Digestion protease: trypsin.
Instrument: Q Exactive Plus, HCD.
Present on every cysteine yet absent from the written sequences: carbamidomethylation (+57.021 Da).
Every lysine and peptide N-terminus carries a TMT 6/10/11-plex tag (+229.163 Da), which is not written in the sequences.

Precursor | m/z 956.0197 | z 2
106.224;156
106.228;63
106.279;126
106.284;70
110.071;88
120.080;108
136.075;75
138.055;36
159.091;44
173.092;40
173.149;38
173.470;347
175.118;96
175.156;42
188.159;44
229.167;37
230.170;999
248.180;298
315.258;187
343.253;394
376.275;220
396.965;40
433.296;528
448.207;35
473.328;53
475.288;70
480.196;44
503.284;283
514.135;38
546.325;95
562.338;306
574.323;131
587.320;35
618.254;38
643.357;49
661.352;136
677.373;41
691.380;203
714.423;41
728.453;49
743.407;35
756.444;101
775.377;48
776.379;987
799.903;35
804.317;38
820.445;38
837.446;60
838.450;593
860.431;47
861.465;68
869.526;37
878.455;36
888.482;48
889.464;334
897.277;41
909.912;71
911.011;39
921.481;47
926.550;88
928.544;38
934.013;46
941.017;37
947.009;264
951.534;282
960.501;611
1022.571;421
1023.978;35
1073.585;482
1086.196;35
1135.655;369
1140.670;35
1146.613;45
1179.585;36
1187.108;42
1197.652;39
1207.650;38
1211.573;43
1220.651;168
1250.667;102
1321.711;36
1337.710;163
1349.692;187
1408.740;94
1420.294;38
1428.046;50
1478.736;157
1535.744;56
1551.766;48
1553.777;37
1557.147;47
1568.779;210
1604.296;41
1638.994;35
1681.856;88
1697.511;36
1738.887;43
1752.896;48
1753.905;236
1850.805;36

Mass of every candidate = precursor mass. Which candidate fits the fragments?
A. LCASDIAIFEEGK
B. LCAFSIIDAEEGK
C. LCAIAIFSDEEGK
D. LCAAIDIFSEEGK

Option: A; peptide: LCASDIAIFEEGK.

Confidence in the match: high
Fragment matches:
120.080: imm. F
230.170: whole tag
315.258: a1
343.253: b1
376.275: y1
433.296: y2
475.288: a2
503.284: b2
546.325: a3
562.338: y3
574.323: b3
661.352: b4
691.380: y4
776.379: b5
820.445: y5-H2O
838.450: y5
861.465: a6
889.464: b6
947.009: parent-H2O++
951.534: y6
960.501: b7
1022.571: y7
1073.585: b8
1135.655: y8
1220.651: b9
1337.710: y10
1349.692: b10
1408.740: y11
1478.736: b11
1535.744: b12
1551.766: y12-NH3
1568.779: y12